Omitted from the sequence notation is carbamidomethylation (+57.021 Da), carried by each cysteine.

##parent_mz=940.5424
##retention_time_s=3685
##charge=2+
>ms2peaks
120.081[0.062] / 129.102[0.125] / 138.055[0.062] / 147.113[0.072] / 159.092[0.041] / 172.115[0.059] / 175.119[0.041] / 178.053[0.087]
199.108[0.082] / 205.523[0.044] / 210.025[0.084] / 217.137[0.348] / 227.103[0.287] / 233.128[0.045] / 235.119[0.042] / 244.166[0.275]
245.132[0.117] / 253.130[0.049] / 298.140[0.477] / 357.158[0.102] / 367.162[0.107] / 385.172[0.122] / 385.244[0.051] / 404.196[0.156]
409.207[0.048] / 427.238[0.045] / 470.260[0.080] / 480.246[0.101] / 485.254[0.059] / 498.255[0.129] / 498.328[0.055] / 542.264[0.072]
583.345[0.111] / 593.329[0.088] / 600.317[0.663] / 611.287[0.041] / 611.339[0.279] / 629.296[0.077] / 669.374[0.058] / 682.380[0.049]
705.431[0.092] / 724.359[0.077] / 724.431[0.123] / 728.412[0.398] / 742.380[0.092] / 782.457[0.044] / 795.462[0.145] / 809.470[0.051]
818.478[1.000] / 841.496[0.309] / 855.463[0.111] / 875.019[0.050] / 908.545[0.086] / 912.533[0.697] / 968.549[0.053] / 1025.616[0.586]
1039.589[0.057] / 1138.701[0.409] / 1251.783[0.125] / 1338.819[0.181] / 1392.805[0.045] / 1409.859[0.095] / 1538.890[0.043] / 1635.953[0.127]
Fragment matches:
147.113 y1
244.166 y2
404.196 y3
600.317 y5
728.412 y6
841.496 y7
912.533 y8
1025.616 y9
1138.701 y10
1251.783 y11
1338.819 y12
1409.859 y13
705.431 y13^2
1538.890 y14
1635.953 y15
818.478 y15^2
875.019 y16^2
245.132 b2
542.264 b5
629.296 b6
742.380 b7
855.463 b8
968.549 b9
1039.589 b10
129.102 y1-18
485.254 y4-18
809.470 y15-18^2
611.287 b6-18
217.137 a2
199.108 internal PE-28
227.103 internal PE
298.140 internal PEA
357.158 internal PVC
385.172 internal PEAS
385.244 internal ASLL
498.255 internal PEASL
611.339 internal PEASLL
Proposed peptide: MLPEASLLIAIKPVCPK (confidence 99%)
Modified residues: only the fixed ones | Chemical formula: C86H150N20O22S2 | Bond coverage: 15 of 16 | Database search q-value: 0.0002 | Taxon: Homo sapiens | Neutral mass: 1879.070 Da

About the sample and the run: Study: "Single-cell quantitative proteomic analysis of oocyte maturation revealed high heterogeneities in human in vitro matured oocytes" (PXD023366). Organism: Homo sapiens. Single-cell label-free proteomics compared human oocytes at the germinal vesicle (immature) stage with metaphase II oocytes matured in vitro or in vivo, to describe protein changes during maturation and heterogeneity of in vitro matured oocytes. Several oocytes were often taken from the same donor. Conditions of this sample: material: oocyte (single cell); time: metaphase II; treatment: in vitro maturation. Protein cleavage by trypsin. The peptide ions were fragmented by HCD; the mass spectrometer was Q Exactive HF.